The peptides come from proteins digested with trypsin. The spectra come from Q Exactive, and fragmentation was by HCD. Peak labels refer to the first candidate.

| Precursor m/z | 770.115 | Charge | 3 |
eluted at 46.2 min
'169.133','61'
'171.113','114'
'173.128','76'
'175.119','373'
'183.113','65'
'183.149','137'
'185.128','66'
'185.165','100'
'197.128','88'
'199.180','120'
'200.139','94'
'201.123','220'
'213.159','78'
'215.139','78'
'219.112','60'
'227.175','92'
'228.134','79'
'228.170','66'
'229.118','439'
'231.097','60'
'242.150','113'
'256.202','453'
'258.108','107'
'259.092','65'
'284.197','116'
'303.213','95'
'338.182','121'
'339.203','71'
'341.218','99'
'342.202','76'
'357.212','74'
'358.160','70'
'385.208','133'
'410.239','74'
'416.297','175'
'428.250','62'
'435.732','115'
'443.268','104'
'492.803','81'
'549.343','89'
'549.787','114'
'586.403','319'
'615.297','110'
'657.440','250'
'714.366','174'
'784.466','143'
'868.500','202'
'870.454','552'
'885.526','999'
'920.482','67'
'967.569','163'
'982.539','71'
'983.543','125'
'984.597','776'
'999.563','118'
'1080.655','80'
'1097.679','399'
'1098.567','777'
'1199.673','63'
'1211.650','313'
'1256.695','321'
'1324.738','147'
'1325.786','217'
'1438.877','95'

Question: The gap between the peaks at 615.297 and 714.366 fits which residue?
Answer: The gap comes to 99.069. The residue that fits is valine (V), residue mass 99.068.

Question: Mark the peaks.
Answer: 171.113 [int. GI]; 175.119 [y_1]; 185.165 [int. VI-CO]; 199.180 [int. IL-CO]; 200.139 [y_3-NH3^2]; 201.123 [int. VE-CO]; 213.159 [int. VI]; 227.175 [int. IL]; 228.170 [b_2]; 229.118 [int. VE]; 231.097 [int. EE-CO]; 242.150 [int. AGI]; 259.092 [int. EE]; 284.197 [int. GII]; 303.213 [y_2]; 339.203 [b_3-H2O]; 342.202 [int. IDI]; 357.212 [b_3]; 358.160 [int. VEE]; 385.208 [int. EVGV]; 416.297 [y_3]; 435.732 [b_8^2]; 443.268 [y_8^2]; 492.803 [y_9^2]; 549.343 [y_10^2]; 549.787 [b_10^2]; 586.403 [y_5]; 615.297 [b_5]; 657.440 [y_6]; 714.366 [b_6]; 868.500 [y_8-NH3]; 870.454 [b_8]; 885.526 [y_8]; 967.569 [y_9-NH3]; 983.543 [b_9]; 984.597 [y_9]; 1080.655 [y_10-NH3]; 1097.679 [y_10]; 1098.567 [b_10]; 1211.650 [b_11]; 1324.738 [b_12]; 1325.786 [y_12]; 1438.877 [y_13]

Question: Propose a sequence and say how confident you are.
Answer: KVEEEVGVIDILVNNAGIIKR
ID confidence: 99%

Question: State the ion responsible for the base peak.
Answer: m/z 885.526 is y_8: the last 8 residues (NNAGIIKR), charge 1+.

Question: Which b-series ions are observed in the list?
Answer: b2, b3, b5, b6, b8, b9, b10, b11 and b12.

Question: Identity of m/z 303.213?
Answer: mz=303.213; ion=y_2; description=the last 2 residues (KR), charge 1+